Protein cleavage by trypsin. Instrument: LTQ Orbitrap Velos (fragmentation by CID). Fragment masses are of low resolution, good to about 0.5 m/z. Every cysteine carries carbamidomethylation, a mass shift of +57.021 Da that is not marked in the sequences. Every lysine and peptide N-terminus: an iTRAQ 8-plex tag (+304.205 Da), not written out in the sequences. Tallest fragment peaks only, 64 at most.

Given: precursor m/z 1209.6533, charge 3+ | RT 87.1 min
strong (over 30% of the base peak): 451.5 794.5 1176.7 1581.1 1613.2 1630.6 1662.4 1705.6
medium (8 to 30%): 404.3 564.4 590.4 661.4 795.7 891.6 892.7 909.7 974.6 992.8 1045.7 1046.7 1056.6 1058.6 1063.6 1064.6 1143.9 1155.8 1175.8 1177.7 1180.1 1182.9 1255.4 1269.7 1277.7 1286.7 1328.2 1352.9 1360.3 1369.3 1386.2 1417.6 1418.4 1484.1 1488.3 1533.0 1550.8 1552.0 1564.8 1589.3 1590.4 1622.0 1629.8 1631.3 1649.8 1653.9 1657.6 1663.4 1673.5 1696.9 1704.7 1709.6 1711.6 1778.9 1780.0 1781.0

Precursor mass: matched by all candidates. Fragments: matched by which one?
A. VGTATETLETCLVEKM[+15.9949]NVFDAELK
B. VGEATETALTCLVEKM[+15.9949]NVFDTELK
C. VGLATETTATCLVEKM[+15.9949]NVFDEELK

The answer is B.

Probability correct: 0.99
Peak labels: 404.3 is b_1; 451.5 is y_1; 564.4 is y_2; 590.4 is b_3; 661.4 is b_4; 794.5 is y_4; 795.7 is y_4 iso1; 891.6 is b_6 or y_5-H2O; 909.7 is y_5; 974.6 is b_7-H2O; 1056.6 is y_6; 1063.6 is b_8; 1064.6 is b_8 iso1; 1155.8 is y_7; 1175.8 is y_14^2; 1176.7 is b_9; 1177.7 is b_9 iso1; 1180.1 is b_16^2; 1269.7 is y_8; 1277.7 is b_10; 1417.6 is b_20^2; 1484.1 is y_20^2; 1550.8 is b_12; 1589.3 is b_23^2; 1649.8 is b_13; 1778.9 is b_14; 1780.0 is b_14 iso1